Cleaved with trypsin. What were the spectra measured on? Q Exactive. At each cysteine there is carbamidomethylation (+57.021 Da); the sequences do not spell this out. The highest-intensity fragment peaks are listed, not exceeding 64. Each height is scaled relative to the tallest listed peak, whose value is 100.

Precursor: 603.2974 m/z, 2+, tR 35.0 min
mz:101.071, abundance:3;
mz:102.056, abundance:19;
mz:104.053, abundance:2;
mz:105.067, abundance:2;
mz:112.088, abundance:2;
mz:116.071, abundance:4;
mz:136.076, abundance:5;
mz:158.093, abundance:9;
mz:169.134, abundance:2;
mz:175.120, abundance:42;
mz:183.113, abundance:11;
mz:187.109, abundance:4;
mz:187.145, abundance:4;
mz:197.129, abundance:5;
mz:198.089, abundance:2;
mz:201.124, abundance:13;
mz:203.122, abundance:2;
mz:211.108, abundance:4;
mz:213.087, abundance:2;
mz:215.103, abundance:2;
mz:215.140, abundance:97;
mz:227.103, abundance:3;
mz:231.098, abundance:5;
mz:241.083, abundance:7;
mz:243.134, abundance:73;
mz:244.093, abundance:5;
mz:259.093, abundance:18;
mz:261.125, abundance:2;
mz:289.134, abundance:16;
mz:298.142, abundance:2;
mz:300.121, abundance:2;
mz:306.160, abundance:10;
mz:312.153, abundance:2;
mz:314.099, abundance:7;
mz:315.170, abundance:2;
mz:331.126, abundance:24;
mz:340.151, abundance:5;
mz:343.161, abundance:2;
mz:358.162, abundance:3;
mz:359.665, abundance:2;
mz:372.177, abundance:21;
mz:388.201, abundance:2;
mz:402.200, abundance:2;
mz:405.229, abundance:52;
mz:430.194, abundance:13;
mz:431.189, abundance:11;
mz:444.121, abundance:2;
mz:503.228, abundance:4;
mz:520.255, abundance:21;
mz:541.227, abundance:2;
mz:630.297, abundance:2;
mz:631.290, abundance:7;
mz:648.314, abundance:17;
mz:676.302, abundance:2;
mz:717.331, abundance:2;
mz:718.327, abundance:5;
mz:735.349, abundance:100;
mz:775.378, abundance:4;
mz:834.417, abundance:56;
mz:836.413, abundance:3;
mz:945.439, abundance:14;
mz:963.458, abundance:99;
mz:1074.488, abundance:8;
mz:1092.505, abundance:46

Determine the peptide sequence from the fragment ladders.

The precursor's neutral mass is 1204.580 Da, given m/z 603.2974 and charge 2+.

y series, C-terminal end first, starting from the mass of water plus a proton (19.018):
y1 175.120: +156.102 = R
y2 306.160: +131.040 = M
y3 405.229: +99.069 = V
y4 520.255: +115.026 = D
y5 648.314: +128.059 = Q
y6 735.349: +87.035 = S
y7 834.417: +99.068 = V
y8 963.458: +129.041 = E
y9 1092.505: +129.047 = E
Intact peptide (MH+) less the final y ion: 113.08 = L/I

b fragments, read from the N-terminus, starting with one proton (1.007):
b2 243.134: +242.127 = a gap that may be E + L/I, or K + N (this step gives no order)
b3 372.177: +129.043 = E

The spectrum matches IEEVSQDVMR, whose calculated mass is 1204.576 Da. Note that the steps do not separate L from I.

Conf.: near certain, 99%
Peak annotations:
735.349	y6
963.458	y8
215.140	a2
243.134	b2
834.417	y7
405.229	y3
1092.505	y9
175.120	y1
331.126	internal-SQD
372.177	b3
520.255	y4
102.056	immonium E
259.093	internal-EE
648.314	y5
289.134	y2-NH3
945.439	y8-H2O
430.194	internal-VSQD
306.160	y2
158.093	y1-NH3
1074.488	y9-H2O
241.083	internal-EE-H2O
631.290	y5-NH3
231.098	internal-EE-CO
244.093	internal-QD
718.327	y6-NH3
340.151	internal-EEV-H2O
503.228	y4-NH3
187.109	internal-VS
101.071	immonium Q
358.162	internal-EEV
359.665	y6-NH3²⁺
388.201	y3-NH3
215.103	internal-DV
112.088	immonium R-NH3
717.331	y6-H2O
104.053	immonium M
343.161	internal-QDV